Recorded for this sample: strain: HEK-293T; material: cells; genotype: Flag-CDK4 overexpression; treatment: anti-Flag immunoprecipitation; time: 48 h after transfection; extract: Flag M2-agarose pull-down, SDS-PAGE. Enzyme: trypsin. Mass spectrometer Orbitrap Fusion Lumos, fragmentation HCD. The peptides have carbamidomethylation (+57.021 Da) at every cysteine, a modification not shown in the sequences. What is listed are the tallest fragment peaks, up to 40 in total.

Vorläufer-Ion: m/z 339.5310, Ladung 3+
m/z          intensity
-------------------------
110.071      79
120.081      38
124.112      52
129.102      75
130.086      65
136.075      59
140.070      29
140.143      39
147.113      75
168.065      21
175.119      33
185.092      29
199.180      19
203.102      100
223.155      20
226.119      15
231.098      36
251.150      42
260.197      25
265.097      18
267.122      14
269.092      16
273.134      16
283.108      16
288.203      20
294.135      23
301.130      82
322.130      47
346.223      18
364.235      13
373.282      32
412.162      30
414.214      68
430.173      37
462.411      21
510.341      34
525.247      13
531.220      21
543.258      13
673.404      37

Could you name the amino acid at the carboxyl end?
It is lysine (K).

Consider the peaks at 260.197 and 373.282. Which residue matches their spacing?
Difference 113.085, in line with leucine or isoleucine (L/I) (residue mass 113.084).

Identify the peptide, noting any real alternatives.
ITEYHLLK
Probability: 99%

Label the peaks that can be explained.
147.113 y1 | 260.197 y2 | 373.282 y3 | 510.341 y4 | 673.404 y5 | 129.102 y1-18 | 130.086 y1-17 | 364.235 internal-HLL | 412.162 internal-EYH-18 | 414.214 internal-YHL | 430.173 internal-EYH | 531.220 internal-TEYH | 543.258 internal-EYHL | 110.071 Imm-H | 136.075 Imm-Y

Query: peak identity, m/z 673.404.
The ion y5 gives the peak at m/z 673.404; it corresponds to the last 5 residues (YHLLK), charge 1+.